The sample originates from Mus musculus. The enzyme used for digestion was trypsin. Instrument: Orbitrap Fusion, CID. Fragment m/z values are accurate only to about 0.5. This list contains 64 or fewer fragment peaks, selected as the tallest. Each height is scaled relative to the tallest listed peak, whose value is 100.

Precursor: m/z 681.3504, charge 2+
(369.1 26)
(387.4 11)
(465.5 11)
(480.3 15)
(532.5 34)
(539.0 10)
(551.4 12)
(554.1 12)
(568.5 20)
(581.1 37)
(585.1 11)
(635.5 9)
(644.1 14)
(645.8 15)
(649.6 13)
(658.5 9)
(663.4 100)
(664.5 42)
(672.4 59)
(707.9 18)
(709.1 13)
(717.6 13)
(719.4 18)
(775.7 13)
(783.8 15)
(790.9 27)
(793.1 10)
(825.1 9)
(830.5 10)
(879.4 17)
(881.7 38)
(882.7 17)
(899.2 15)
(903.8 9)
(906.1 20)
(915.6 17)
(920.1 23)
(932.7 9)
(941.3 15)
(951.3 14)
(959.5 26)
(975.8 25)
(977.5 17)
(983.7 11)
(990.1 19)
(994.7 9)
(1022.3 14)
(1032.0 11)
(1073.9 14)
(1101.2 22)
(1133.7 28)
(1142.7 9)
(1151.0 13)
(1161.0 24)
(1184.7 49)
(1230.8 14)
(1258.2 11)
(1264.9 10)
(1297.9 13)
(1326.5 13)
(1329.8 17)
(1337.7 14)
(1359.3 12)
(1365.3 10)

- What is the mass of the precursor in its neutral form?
  Mass (neutral) 1360.686 Da, computed as (m/z − 1.00728) × 2.

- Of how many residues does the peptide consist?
  Residue count: 12.

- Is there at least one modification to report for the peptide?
  Yes. To be listed: a heavy SILAC label on R12.

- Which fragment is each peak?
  {"y4": 532.5, "y8": 975.8, "y9²⁺": 539.0, "y10": 1133.7, "b8": 830.5, "b9": 977.5, "b9-H2O": 959.5, "b4 or y6²⁺": 387.4, "p-H2O²⁺": 672.4}

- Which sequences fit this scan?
  DLGTDSQIFISR[+10.0083]
Estimated probability: 0.98